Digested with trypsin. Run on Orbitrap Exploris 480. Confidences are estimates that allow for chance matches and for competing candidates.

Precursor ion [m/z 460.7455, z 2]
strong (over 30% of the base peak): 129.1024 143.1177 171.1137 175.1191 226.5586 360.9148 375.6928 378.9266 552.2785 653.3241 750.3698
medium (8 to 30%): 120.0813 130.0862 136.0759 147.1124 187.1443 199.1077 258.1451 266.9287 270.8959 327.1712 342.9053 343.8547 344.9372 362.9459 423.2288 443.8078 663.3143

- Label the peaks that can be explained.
  y1 at 175.1191; y3 at 423.2288; y4 at 552.2785; y5 at 653.3241; y5^2+ at 327.1712; y6 at 750.3698; y6^2+ at 375.6928; b2 at 171.1137; a2 at 143.1177; internal PT at 199.1077; imm(F) at 120.0813

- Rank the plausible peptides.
  AVPTEFTR - 0.99

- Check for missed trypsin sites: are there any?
  The peptide contains none.